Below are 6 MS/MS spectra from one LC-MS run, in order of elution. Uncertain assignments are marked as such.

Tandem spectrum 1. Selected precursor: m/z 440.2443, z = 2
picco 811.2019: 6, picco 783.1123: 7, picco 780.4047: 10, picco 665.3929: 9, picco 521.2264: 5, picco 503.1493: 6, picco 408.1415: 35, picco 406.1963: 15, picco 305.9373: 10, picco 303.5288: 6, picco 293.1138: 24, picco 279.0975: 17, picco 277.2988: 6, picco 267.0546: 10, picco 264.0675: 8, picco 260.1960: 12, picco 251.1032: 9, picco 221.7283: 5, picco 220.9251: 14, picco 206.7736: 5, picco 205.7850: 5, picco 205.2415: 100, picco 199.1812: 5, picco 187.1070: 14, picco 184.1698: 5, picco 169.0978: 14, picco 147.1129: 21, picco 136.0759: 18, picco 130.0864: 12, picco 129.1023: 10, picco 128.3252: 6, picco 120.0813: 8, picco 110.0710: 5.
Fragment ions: 147.1129 y1 | 260.1960 y2 | 665.3929 y5 | 780.4047 y6 | 129.1023 y1-H2O | 130.0864 y1-NH3 | 187.1070 a2 | 406.1963 internal-YEL | 408.1415 internal-DYE | 521.2264 internal-DYEL | 136.0759 immonium Y
Best hit: VDYELLK
Assignment confidence: 0.98
Precursor mass error: -1.0 ppm
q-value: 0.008

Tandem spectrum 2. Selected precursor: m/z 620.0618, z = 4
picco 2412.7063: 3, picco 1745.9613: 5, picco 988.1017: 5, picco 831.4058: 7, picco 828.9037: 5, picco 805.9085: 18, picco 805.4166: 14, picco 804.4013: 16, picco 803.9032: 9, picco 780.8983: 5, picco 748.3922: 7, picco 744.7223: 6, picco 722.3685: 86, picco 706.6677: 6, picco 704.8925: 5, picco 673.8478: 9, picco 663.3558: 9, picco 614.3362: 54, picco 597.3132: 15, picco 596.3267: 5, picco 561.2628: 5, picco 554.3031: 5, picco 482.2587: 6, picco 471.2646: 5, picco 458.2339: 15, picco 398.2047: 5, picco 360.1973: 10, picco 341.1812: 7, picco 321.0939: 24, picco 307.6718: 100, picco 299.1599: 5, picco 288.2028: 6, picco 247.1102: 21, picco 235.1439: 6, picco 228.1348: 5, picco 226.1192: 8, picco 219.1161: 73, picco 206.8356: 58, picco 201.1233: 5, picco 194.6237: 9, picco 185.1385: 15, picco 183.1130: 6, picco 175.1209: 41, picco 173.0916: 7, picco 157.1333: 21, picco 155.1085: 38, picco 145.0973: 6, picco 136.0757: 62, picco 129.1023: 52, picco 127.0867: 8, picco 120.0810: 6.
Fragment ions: 175.1209 y1 | 194.6237 y3++ | 614.3362 y5 | 307.6718 y5++ | 471.2646 y8++ | 673.8478 y12++ | 722.3685 y13++ | 803.9032 y14++ | 247.1102 b2 | 360.1973 b3 | 596.3267 y5-H2O | 597.3132 y5-NH3 | 299.1599 y5-NH3++ | 183.1130 b2-CH4SO | 219.1161 a2 | 226.1192 internal-PGA | 228.1348 internal-LN | 341.1812 internal-PDK | 398.2047 internal-GPDK | 136.0757 immonium Y | 804.4013 y14++ isotope
Best hit: M[Oxidation]VLNGPDKYPGANYVIDPEGRR
Assignment confidence: 0.90
Precursor mass error: +0.5 ppm
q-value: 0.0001

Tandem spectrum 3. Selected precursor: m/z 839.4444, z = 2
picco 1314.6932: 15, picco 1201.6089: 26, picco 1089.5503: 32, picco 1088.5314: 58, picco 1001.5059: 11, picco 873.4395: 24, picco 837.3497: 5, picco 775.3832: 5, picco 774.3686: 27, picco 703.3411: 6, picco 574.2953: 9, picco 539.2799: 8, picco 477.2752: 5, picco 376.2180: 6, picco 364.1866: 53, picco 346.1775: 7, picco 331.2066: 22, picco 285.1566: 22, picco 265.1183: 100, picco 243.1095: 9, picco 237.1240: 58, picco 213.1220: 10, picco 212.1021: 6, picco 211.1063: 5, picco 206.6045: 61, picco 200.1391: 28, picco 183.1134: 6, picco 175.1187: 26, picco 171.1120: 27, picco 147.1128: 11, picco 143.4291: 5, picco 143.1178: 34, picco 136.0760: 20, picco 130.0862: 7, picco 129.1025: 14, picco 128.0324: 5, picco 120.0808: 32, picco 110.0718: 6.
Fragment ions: 175.1187 y1 | 331.2066 y3 | 574.2953 y5 | 703.3411 y6 | 774.3686 y7 | 873.4395 y8 | 1001.5059 y9 | 1088.5314 y10 | 1201.6089 y11 | 1314.6932 y12 | 265.1183 b2 | 364.1866 b3 | 477.2752 b4 | 346.1775 b3-H2O | 237.1240 a2 | 143.1178 internal-VA-CO | 171.1120 internal-VA | 136.0760 immonium Y
Best hit: TYVLLSQVAENEGVR
Assignment confidence: 0.99
Precursor mass error: +0.5 ppm
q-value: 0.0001

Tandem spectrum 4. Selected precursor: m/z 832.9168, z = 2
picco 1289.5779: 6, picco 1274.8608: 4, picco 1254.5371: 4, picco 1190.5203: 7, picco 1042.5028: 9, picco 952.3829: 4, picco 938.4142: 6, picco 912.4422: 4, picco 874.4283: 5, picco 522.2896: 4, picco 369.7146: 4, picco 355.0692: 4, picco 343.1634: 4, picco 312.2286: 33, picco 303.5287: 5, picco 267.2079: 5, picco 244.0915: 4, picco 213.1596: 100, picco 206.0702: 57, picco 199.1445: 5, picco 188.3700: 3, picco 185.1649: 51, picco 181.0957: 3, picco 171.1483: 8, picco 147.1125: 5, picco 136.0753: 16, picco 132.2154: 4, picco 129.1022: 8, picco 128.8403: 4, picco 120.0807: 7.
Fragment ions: 147.1125 y1 | 522.2896 y4 | 1254.5371 y10 | 213.1596 b2 | 312.2286 b3 | 129.1022 y1-H2O | 912.4422 y8-CH4SO | 185.1649 a2 | 171.1483 internal-VV-CO | 199.1445 internal-VV | 120.0807 immonium F | 136.0753 immonium Y
Best hit: VLVVYDSM[Oxidation]YGFVEK
Assignment confidence: 0.90
Precursor mass error: +1.4 ppm
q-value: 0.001

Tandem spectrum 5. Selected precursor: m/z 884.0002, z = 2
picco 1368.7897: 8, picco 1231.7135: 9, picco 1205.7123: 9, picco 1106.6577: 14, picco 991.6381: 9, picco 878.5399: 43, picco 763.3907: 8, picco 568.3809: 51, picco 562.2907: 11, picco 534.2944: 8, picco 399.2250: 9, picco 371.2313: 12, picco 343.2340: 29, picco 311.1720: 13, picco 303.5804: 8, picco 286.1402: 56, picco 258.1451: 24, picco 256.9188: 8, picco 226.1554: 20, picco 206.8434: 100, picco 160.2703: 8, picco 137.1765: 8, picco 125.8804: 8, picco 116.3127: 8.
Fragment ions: 343.2340 y3 | 568.3809 y5 | 878.5399 y8 | 991.6381 y9 | 1106.6577 y10 | 1205.7123 y11 | 1368.7897 y12 | 286.1402 b3 | 399.2250 b4 | 562.2907 b5 | 258.1451 a3 | 371.2313 a4 | 534.2944 a5 | 226.1554 internal-PK | 311.1720 internal-PNV
Best hit: DGILYVDIPNVPKPVK
Assignment confidence: 0.90
Precursor mass error: -6.8 ppm
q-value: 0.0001

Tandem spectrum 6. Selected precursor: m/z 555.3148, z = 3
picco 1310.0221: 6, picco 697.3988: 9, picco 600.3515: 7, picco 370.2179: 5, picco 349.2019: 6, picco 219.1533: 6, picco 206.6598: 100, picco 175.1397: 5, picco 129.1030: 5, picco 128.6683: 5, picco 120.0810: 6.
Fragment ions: 600.3515 y5 | 697.3988 y6 | 349.2019 y6++ | 219.1533 a2 | 120.0810 immonium F
Best hit: FVKFFNIAPPITNR
Assignment confidence: 0.60

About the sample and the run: The material is from Pyrococcus furiosus. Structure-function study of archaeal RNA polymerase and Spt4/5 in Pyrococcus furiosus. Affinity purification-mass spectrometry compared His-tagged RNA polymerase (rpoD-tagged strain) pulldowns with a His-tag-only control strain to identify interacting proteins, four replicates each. Sample details: material: His-tag affinity eluate from cell lysate; genotype: His-tagged rpoD (RNA polymerase subunit D); treatment: pulldown bait: His-tagged RNA polymerase; time: 12 hours growth; medium: half-strength SME with yeast extract, peptone, pyruvate; setting: 95 °C, anaerobic. Cleaved with trypsin. Analysis was carried out on Q Exactive HF.